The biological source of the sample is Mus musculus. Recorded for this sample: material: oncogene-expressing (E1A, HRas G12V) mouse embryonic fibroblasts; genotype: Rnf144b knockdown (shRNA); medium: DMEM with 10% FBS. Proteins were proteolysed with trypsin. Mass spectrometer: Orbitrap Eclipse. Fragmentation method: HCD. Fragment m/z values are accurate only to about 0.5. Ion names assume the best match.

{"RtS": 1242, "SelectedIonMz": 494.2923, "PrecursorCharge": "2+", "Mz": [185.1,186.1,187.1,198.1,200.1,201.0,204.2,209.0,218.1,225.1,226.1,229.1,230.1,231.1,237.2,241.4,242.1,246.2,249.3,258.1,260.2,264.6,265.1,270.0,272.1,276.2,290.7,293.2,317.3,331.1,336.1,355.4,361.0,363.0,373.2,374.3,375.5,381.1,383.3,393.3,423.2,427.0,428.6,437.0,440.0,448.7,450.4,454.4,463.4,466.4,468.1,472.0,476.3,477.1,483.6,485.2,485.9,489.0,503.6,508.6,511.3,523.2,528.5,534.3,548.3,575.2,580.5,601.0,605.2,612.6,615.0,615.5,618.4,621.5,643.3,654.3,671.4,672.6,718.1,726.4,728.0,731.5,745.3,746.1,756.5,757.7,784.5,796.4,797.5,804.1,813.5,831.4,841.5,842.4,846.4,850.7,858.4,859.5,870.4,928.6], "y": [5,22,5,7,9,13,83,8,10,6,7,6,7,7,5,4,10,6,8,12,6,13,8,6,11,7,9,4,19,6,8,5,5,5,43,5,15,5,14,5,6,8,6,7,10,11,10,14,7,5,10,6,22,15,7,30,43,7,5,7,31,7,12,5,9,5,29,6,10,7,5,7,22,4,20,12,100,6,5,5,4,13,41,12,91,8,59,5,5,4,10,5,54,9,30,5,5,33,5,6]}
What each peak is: 204.2 -> y2 | 317.3 -> y3 | 534.3 -> y5 | 605.2 -> y6 | 383.3 -> b3 | 454.4 -> b4 | 511.3 -> b5 | 671.4 -> b6 | 784.5 -> b7 | 841.5 -> b8 | 186.1 -> y2-H2O | 654.3 -> b6-NH3 | 355.4 -> a3 | 813.5 -> a8 or y8-H2O | 485.2 -> parent-H2O++ | 842.4 -> b8 13C
Putative peptide: RLIAGC(+57.02)IGK (very strong)
Mods: carbamidomethylation on C6
Formula: C42H78N14O11S
Theoretical neutral mass: 986.5695 Da
Share of listed intensity explained: 34%
Bond coverage: 6 of 8
Source protein: Exportin-5 (Xpo5, Q924C1)
Position in protein: 1152-1160
Organism: Mus musculus
Order not shown by the fragments: R1-I3